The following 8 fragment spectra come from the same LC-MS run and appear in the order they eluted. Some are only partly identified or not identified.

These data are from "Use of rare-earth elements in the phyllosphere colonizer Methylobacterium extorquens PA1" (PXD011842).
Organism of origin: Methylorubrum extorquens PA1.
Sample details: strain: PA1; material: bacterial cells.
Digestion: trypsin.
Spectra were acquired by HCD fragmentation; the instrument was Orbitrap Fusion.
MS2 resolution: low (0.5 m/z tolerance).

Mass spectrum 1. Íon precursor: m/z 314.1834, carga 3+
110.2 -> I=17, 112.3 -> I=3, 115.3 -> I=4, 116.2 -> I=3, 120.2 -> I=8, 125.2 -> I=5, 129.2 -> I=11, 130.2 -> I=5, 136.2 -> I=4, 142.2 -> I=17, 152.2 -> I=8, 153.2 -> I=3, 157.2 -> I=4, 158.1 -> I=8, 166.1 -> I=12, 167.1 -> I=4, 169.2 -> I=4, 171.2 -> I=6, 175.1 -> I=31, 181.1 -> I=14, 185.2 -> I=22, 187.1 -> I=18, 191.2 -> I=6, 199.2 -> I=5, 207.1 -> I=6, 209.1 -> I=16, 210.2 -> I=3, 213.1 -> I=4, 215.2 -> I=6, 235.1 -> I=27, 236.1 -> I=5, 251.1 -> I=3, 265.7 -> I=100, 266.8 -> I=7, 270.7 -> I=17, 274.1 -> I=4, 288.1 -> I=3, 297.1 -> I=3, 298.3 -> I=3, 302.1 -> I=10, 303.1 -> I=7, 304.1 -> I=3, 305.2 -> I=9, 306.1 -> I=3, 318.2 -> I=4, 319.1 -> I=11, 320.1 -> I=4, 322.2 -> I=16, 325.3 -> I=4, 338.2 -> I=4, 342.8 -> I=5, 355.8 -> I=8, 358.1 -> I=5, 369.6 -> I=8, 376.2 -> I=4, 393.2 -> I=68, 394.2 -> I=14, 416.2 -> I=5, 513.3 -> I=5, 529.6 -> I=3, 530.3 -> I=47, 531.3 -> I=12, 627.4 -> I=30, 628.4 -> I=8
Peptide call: VLTPHAFR
Match confidence: high
Precursor mass error: -0.7 ppm; Cleavages seen: 5 of 7; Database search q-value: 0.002; Source protein: Holliday junction branch migration complex subunit RuvB (ruvB, A0A1S1P2T6); Taxon: Methylorubrum extorquens; Measured neutral mass: 939.528 Da; Stretches of unproven order: V1-T3
Peak labels:
| m/z | ion |
|---|---|
| 175.1 | y1 |
| 322.2 | y2 |
| 393.2 | y3 |
| 530.3 | y4 |
| 265.7 | y4^2+ |
| 627.4 | y5 |
| 157.2 | y1-H2O |
| 305.2 | y2-NH3 |
| 376.2 | y3-NH3 |
| 355.8 | y6-H2O^2+ |
| 185.2 | a2 |
| 110.2 | Imm-H |
| 120.2 | Imm-F |
| 394.2 | y3 13C |
| 531.3 | y4 13C |
| 628.4 | y5 13C |

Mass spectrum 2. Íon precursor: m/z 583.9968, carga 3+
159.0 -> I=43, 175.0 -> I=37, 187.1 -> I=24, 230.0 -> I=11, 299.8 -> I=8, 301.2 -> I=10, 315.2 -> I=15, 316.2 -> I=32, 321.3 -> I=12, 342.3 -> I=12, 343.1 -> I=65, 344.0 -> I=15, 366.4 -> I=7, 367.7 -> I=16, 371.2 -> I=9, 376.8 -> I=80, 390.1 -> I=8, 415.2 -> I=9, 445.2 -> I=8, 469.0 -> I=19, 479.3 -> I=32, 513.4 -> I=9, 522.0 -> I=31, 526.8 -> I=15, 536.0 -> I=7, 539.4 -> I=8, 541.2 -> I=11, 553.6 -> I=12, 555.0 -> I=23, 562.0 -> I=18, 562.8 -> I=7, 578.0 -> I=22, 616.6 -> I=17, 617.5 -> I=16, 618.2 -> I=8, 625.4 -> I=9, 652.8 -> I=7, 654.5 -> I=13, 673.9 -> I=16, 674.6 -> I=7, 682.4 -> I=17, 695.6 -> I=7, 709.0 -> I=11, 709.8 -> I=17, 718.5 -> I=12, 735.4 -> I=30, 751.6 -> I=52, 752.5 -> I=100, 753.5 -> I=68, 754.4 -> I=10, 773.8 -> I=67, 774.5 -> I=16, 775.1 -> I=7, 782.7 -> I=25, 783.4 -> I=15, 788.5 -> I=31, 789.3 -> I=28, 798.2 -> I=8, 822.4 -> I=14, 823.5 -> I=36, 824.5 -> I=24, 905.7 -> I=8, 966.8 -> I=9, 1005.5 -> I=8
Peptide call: SVEALARPAAAAPVRDR
Match confidence: low
Measured neutral mass: 1748.969 Da
Peak labels:
| m/z | ion |
|---|---|
| 175.0 | y1 |
| 682.4 | y13^2+ |
| 479.3 | y14^3+ |
| 782.7 | y15^2+ |
| 522.0 | y15^3+ |
| 187.1 | b2 |
| 316.2 | b3 |
| 555.0 | b12^2+ |
| 652.8 | b14^2+ |
| 788.5 | b16^2+ |
| 625.4 | y5-NH3 |
| 1005.5 | y10-H2O |
| 159.0 | a2 |

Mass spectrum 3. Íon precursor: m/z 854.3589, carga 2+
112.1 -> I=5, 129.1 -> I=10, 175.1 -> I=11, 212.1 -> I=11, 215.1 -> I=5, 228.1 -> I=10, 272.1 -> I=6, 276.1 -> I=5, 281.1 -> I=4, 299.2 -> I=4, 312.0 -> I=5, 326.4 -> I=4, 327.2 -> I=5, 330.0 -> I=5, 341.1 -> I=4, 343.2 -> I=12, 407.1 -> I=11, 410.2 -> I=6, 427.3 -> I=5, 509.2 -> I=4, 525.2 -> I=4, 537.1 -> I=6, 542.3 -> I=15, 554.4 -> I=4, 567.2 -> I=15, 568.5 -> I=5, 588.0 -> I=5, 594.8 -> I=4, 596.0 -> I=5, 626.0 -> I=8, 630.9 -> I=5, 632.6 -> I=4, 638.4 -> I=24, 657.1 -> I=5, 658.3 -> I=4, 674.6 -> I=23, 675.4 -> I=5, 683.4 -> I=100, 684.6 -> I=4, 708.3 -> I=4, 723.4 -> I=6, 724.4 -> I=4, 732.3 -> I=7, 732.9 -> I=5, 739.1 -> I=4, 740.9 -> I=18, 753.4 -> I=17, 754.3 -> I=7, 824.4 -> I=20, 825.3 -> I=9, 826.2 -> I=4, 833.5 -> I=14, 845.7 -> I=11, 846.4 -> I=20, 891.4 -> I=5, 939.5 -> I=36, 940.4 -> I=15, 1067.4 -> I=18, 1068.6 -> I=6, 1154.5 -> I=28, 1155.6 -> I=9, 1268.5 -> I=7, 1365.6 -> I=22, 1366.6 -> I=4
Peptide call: none found
Measured neutral mass: 1706.703 Da

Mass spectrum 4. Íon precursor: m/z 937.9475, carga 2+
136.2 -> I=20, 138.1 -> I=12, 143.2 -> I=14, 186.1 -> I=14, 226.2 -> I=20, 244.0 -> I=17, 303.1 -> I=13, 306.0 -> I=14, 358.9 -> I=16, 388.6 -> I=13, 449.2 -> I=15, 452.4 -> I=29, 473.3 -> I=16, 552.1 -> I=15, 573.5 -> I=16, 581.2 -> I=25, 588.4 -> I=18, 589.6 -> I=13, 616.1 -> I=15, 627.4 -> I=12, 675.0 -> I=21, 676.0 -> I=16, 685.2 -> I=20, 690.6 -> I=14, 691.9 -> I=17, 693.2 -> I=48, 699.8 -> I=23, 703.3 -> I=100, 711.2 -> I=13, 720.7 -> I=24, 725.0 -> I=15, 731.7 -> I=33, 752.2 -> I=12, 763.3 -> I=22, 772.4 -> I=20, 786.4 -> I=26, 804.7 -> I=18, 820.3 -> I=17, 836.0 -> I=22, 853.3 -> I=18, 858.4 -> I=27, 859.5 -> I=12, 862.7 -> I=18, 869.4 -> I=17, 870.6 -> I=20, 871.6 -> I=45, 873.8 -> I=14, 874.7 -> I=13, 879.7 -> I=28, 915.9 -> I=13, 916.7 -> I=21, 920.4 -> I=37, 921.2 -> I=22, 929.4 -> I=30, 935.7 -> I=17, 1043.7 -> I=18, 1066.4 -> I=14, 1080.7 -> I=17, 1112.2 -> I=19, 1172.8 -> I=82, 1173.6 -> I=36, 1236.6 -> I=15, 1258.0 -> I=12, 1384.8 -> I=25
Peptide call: no reliable match
Measured neutral mass: 1873.880 Da

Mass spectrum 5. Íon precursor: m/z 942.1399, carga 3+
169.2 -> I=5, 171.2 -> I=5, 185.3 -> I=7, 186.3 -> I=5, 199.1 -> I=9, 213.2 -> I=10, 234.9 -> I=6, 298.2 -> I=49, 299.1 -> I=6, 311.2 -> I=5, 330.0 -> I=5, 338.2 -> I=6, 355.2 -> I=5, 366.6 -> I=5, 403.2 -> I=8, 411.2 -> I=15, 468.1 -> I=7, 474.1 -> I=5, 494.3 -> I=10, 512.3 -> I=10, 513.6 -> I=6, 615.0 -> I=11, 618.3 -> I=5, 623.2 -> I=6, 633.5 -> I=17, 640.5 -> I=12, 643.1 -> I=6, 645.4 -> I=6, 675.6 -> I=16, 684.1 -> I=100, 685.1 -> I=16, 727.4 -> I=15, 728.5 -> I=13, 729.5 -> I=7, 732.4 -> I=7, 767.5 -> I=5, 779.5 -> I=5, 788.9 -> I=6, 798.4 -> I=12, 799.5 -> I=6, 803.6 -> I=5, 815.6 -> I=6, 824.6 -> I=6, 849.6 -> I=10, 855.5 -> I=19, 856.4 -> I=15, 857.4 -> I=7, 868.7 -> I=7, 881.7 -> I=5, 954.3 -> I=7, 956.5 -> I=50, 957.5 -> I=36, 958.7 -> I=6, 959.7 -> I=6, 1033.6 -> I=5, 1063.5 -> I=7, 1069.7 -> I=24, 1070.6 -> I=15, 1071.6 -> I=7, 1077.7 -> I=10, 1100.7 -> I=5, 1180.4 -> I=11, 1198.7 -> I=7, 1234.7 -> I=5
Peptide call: unknown
Measured neutral mass: 2823.398 Da

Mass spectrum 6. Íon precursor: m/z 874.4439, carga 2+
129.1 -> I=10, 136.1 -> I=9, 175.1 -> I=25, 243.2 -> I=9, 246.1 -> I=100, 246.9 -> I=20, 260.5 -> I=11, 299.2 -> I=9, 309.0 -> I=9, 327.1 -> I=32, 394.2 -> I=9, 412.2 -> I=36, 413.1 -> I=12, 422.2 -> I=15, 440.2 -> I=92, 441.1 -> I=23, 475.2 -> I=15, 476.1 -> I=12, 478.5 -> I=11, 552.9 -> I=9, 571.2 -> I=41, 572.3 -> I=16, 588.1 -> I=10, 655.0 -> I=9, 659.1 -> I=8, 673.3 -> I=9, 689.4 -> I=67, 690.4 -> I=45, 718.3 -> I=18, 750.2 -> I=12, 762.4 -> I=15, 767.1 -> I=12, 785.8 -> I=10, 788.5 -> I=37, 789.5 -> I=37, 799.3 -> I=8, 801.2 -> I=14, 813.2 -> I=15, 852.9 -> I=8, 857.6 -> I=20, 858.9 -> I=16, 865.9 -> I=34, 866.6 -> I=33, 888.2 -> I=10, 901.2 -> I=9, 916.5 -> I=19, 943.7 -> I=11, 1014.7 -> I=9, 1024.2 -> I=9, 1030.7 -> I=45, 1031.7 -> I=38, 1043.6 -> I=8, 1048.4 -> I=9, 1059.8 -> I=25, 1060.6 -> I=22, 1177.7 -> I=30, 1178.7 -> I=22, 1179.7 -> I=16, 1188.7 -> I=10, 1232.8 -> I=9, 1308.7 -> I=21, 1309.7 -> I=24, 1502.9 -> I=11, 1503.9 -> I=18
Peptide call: unassigned
Measured neutral mass: 1746.873 Da

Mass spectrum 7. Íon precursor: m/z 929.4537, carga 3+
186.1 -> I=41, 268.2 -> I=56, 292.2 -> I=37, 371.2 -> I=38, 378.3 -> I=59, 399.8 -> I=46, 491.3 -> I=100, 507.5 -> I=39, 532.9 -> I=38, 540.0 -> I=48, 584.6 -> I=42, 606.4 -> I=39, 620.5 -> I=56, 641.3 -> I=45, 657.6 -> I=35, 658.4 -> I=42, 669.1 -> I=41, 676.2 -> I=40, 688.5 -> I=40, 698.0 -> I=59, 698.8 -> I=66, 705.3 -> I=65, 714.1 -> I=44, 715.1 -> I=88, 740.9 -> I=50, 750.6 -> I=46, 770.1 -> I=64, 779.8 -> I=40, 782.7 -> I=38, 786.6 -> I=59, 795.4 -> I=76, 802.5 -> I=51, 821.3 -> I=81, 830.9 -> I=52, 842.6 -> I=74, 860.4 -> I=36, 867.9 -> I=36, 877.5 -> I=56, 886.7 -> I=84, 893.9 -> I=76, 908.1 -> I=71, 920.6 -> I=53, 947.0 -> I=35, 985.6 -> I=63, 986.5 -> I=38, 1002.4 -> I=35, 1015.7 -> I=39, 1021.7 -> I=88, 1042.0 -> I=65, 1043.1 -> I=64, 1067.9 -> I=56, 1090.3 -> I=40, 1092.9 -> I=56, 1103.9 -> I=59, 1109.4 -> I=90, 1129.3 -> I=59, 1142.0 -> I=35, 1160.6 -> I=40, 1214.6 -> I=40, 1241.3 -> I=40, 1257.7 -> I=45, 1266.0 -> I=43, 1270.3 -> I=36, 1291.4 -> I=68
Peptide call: unknown
Measured neutral mass: 2785.339 Da

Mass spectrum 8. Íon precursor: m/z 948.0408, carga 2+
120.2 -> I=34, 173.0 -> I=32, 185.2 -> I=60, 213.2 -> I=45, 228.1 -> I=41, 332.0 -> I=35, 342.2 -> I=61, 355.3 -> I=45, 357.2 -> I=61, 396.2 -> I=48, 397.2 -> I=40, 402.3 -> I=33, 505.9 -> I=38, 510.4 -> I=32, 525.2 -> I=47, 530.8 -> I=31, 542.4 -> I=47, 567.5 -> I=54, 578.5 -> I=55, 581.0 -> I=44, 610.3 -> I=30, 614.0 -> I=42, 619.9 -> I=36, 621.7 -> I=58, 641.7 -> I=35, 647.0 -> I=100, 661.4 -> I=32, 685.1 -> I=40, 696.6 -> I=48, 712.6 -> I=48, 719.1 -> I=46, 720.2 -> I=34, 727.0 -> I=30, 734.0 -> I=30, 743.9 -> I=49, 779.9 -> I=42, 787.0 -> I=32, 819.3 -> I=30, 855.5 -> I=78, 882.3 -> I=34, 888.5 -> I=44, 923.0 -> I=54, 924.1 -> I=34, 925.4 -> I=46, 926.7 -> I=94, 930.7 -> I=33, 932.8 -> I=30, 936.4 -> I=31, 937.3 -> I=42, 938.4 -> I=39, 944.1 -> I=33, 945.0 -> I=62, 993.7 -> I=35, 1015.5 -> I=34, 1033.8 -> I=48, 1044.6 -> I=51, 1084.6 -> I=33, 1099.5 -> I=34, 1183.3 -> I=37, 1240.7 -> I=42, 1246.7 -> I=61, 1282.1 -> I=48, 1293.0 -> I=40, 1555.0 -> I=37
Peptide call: unidentified
Measured neutral mass: 1894.067 Da